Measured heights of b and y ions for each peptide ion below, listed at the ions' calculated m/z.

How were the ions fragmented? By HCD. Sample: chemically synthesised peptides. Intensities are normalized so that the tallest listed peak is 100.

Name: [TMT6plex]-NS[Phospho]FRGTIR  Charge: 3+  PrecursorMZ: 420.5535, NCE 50
175.12 <100> y1
288.20 <17> y2
344.21 <42> b1
375.22 <2> y6(2+)
389.25 <9> y3
446.27 <45> y4

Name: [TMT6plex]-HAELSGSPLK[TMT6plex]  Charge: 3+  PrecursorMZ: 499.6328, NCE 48
184.12 <13> b1(2+)
219.64 <13> b2(2+)
284.16 <28> b3(2+)
293.71 <7> y3(2+)
340.70 <5> b4(2+)
367.23 <97> b1
376.28 <100> y1
384.22 <1> b5(2+)
412.73 <1> b6(2+)
438.27 <56> b2
489.36 <68> y2
567.31 <74> b3
586.41 <29> y3
673.44 <2> y4
680.39 <9> b4
730.47 <3> y5
767.42 <3> b5
817.50 <1> y6
824.45 <2> b6

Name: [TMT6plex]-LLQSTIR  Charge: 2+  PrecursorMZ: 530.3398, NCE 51
175.12 <95> y1
288.20 <14> y2
343.25 <100> b1
359.22 <1> y6(2+)
389.25 <5> y3
456.34 <77> b2
476.28 <7> y4
584.40 <44> b3
604.34 <6> y5
671.43 <16> b4
717.43 <7> y6
772.48 <2> b5

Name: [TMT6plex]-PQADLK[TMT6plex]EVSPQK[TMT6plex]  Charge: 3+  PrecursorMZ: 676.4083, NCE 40
301.20 <4> y3(2+)
376.28 <58> y1
455.28 <25> b2
504.33 <13> y2
526.32 <13> b3
556.35 <21> b6(2+)
601.39 <100> y3
620.87 <48> b7(2+)
641.35 <86> b4
670.40 <27> b8(2+)
688.42 <59> y4
693.94 <43> y8(2+)
713.92 <21> b9(2+)
751.45 <7> y9(2+)
754.43 <19> b5
786.97 <9> y10(2+)
787.49 <29> y5
826.47 <7> b11(2+)
851.00 <5> y11(2+)
916.53 <21> y6
1111.69 <6> b6
1240.73 <11> b7
1273.79 <4> y7
1339.80 <4> b8
1386.87 <3> y8
1426.83 <4> b9

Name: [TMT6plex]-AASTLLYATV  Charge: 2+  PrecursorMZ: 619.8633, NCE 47
118.09 <6> y1
219.13 <17> y2
301.21 <16> b1
372.24 <18> b2
459.28 <29> b3
560.32 <100> b4
673.41 <87> b5
786.49 <24> b6

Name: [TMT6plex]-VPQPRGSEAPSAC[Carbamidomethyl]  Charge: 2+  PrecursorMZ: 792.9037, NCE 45
179.05 <82> y1
250.09 <30> y2
329.24 <100> b1
337.12 <7> y3
426.29 <5> b2
434.17 <31> y4
476.28 <3> b7(2+)
505.21 <8> y5
540.80 <15> b8(2+)
554.35 <40> b3
576.32 <3> b9(2+)
624.85 <2> b10(2+)
951.56 <1> b7
1031.46 <7> y10
1080.60 <6> b8
1151.64 <2> b9
1159.52 <1> y11
1256.57 <20> y12

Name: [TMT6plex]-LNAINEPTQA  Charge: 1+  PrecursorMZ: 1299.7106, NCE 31
218.11 <4> y2
319.16 <2> y3
343.25 <19> b1
416.21 <20> y4
457.30 <29> b2
528.33 <68> b3
545.26 <1> y5
641.42 <63> b4
659.30 <1> y6
755.46 <54> b5
884.50 <100> b6
957.46 <1> y9
981.56 <5> b7
1082.60 <6> b8
1210.66 <7> b9